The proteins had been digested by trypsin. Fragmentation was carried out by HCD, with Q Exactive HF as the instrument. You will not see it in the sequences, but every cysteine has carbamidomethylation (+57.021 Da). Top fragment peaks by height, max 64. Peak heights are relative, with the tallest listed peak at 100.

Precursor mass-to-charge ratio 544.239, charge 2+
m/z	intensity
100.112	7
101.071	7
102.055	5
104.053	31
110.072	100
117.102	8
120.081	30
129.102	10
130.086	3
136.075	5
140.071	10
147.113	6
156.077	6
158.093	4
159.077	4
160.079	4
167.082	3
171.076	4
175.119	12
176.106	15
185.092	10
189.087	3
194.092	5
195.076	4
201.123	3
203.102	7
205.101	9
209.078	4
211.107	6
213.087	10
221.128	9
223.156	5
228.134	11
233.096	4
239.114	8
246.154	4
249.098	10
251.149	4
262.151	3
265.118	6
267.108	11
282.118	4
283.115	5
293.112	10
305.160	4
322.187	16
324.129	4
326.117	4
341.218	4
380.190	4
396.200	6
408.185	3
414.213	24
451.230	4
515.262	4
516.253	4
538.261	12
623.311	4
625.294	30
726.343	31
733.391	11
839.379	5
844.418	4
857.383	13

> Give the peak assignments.
  175.119 y1 +R
  322.187 y2 +F
  451.230 y3 +E
  538.261 y4 +S
  625.294 y5 +S
  726.343 y6 +T
  857.383 y7 +M
  158.093 y1-NH3
  305.160 y2-NH3
  839.379 y7-H2O
  213.087 b2-H2O
  102.055 a1
  203.102 a2
  104.053 M immonium
  120.081 F immonium

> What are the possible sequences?
1. ETMTSSEFR (prob. 99%)

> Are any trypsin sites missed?
No, none.

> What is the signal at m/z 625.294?
The peak at m/z 625.294 belongs to y5, i.e. the last 5 residues (SSEFR), charge 1+.

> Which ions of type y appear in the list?
y1, y2, y3, y4, y5, y6 and y7.